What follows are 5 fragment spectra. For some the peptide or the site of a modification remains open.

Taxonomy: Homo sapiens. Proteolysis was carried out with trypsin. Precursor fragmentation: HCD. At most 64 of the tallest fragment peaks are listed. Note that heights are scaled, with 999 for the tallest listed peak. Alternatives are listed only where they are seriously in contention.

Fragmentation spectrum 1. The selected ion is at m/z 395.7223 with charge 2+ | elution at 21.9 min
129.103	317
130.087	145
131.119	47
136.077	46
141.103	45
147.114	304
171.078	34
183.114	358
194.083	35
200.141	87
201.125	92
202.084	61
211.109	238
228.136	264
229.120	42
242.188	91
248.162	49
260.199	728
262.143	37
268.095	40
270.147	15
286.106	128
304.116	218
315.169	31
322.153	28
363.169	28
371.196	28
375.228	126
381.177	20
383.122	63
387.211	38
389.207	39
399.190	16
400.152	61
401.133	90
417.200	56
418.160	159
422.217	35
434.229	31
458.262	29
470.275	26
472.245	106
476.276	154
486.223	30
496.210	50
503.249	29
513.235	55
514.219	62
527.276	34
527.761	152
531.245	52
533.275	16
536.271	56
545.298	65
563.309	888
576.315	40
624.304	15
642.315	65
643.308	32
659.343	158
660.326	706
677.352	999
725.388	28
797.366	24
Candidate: LNSTDLK (confidence 0.99)
Interpreted peaks:
ion	m/z
y1	147.114
y2	260.199
y3	375.228
y4	476.276
y5	563.309
y6	677.352
b2	228.136
b3	315.169
b5	531.245
y1-H2O	129.103
y1-NH3	130.087
y2-H2O	242.188
y4-H2O	458.262
y5-H2O	545.298
y6-H2O	659.343
y6-NH3	660.326
b2-NH3	211.109
b4-NH3	399.190
b5-H2O	513.235
b5-NH3	514.219
a2	200.141
a5	503.249
prec-NH3++	387.211
internal DL-CO	201.125
internal NS	202.084
internal DL	229.120
internal STD-H2O	286.106
internal STD	304.116
internal STDL	417.200
internal NSTD	418.160

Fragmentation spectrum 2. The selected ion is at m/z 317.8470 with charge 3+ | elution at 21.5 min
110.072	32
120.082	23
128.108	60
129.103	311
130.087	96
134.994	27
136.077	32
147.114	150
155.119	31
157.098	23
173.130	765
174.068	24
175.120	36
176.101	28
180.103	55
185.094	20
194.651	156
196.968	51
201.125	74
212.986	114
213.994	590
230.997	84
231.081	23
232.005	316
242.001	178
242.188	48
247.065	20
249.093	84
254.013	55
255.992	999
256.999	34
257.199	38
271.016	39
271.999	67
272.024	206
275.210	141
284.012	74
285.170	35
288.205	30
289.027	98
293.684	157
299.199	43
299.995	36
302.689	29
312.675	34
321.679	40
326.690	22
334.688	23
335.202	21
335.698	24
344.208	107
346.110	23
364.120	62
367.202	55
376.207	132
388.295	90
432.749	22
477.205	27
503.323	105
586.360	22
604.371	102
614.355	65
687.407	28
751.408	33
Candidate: SIM[Oxidation]TDIKK (confidence 0.99)
Interpreted peaks:
ion	m/z
y1	147.114
y2	275.210
y3	388.295
y3++	194.651
y4	503.323
y5	604.371
y5++	302.689
y6	751.408
y6++	376.207
y7++	432.749
b2	201.125
y1-H2O	129.103
y1-NH3	130.087
y2-H2O	257.199
y5-H2O	586.360
y5-H2O++	293.684
y6-CH4SO	687.407
y6-CH4SO++	344.208
y6-H2O++	367.202
a2	173.130
internal M[Oxidation]TD-H2O	346.110
internal M[Oxidation]TD	364.120
internal IM[Oxidation]TD	477.205

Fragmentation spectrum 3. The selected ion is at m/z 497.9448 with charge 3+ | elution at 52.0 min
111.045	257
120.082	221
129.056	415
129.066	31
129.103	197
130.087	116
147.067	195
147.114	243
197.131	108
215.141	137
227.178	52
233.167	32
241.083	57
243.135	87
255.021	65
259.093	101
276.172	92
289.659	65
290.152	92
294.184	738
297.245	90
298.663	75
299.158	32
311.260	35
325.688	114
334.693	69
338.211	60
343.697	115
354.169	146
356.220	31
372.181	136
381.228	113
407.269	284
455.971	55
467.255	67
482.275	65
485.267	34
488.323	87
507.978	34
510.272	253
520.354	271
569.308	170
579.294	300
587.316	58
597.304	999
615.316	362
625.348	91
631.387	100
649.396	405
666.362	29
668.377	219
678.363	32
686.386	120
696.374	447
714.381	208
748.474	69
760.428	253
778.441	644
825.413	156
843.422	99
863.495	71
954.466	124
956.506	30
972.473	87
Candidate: EIRESVEELLFK (confidence 0.99)
Interpreted peaks:
ion	m/z
y1	147.114
y2	294.184
y3	407.269
y4	520.354
y5	649.396
y6	778.441
y10++	625.348
b2	243.135
b5	615.316
b6	714.381
b7	843.422
b8	972.473
y1-H2O	129.103
y1-NH3	130.087
y2-H2O	276.172
y5-H2O	631.387
y6-H2O	760.428
b3-H2O	381.228
b4-H2O	510.272
b5-H2O	597.304
b5-H2O++	299.158
b6-H2O	696.374
b7-H2O	825.413
b8-H2O	954.466
a2	215.141
a5	587.316
a6	686.386
internal LL	227.178
internal EE-H2O	241.083
internal EE	259.093
internal ELL-H2O	338.211
internal EEL-H2O	354.169
internal ELL	356.220
internal EEL	372.181
internal EELL	485.267
imm F	120.082

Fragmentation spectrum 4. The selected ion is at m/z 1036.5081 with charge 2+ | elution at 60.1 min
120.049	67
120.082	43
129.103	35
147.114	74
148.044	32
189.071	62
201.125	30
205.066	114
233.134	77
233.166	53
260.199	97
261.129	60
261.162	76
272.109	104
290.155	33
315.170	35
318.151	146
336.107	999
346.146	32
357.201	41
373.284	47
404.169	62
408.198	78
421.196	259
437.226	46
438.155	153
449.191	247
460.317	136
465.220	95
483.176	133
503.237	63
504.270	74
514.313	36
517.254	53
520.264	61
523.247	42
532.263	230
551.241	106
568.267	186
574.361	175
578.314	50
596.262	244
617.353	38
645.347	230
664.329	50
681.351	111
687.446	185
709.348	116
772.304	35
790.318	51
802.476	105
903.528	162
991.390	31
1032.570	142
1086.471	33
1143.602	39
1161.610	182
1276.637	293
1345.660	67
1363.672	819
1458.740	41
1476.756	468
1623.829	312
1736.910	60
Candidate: M[Oxidation]GMIFLSDEETDLNSLIK (confidence 0.70) or MGM[Oxidation]IFLSDEETDLNSLIK (confidence 0.30)
Localization is not certain.
Interpreted peaks, taking the likeliest candidate:
ion	m/z
y1	147.114
y2	260.199
y3	373.284
y4	460.317
y5	574.361
y6	687.446
y7	802.476
y8	903.528
y9	1032.570
y10	1161.610
y11	1276.637
y12	1363.672
y13	1476.756
y14	1623.829
y15	1736.910
b2	205.066
b3	336.107
b4	449.191
b5	596.262
b6	709.348
y1-H2O	129.103
y10-H2O	1143.602
y12-H2O	1345.660
y13-H2O	1458.740
b3-CH4SO	272.109
b5-CH4SO	532.263
b6-CH4SO	645.347
a1	120.049
a4	421.196
a5	568.267
a6	681.351
internal GM	189.071
internal LS	201.125
internal IF-CO	233.166
internal IF	261.162
internal LNS	315.170
imm F	120.082

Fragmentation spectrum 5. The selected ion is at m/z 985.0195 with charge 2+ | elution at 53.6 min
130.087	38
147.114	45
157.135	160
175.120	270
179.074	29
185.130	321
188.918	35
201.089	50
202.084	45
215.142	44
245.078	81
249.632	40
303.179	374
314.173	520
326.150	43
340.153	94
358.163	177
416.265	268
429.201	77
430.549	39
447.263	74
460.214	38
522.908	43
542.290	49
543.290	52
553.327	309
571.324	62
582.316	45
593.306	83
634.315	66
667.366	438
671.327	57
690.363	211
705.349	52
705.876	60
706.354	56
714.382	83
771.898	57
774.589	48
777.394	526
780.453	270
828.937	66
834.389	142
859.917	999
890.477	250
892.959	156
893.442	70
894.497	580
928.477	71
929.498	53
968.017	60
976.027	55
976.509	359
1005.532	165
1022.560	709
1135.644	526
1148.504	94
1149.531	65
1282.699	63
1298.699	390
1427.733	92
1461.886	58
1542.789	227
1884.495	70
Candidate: LAELDEYLQNLNHIQR (confidence 0.99)
Interpreted peaks:
ion	m/z
y1	175.120
y2	303.179
y3	416.265
y4	553.327
y5	667.366
y6	780.453
y7	894.497
y8	1022.560
y9	1135.644
y10	1298.699
y11	1427.733
y11++	714.382
y12	1542.789
y12++	771.898
y14++	892.959
y15++	928.477
b2	185.130
b3	314.173
b5	542.290
b6	671.327
b7	834.389
b13++	777.394
y8-NH3	1005.532
y11-NH3++	705.876
a2	157.135
prec-H2O++	976.027
prec-NH3++	976.509
internal AE	201.089
internal DE	245.078
internal ELD-H2O	340.153
internal ELD	358.163
internal AELD	429.201